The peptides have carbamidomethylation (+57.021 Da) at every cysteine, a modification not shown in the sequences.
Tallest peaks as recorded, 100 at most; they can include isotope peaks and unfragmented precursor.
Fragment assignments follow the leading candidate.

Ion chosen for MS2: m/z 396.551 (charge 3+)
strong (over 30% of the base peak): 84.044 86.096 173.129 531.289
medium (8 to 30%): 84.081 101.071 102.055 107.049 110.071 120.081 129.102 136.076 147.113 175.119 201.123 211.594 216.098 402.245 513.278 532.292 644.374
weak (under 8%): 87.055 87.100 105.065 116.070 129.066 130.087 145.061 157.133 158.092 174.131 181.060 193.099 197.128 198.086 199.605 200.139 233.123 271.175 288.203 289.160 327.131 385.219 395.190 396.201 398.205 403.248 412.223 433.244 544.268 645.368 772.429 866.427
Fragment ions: 175.119: y1 +R; 288.203: y2 +I; 402.245: y3 +N; 531.289: y4 +E; 644.374: y5 +I; 772.429: y6 +Q; 201.123: b2 +SL; 544.268: b5 +SQQ; 158.092: y1-NH3; 271.175: y2-NH3; 385.219: y3-NH3; 513.278: y4-H2O; 398.205: b4-H2O; 173.129: a2; 198.086: int(SQ-H2O); 216.098: int(SQ); 84.044: imm E-H2O; 86.096: imm L/I; 87.055: imm N; 101.071: imm Q; 102.055: imm E; 87.100: imm L/I+i; 174.131: a2+i; 403.248: y3+i; 532.292: y4+i
Ranked matches:
* SLSQQIENIR - firm
PTMs: none | Chemical formula: C49H86N16O18 | Monoisotopic mass: 1186.6306 Da | Share of listed intensity explained: 71% | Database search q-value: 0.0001 | Protein: Collagen alpha-1(I) chain (COL1A1, P02452) | Position in protein: 1237-1246 | Neutral mass: 1186.631 Da

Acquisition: Derived from Homo sapiens. The sample: material: aortic valve leaflet; extract: 4 M guanidine hydrochloride extract (core matrisome), deglycosylated. Protease: trypsin. Data were collected with HCD fragmentation on Q Exactive HF.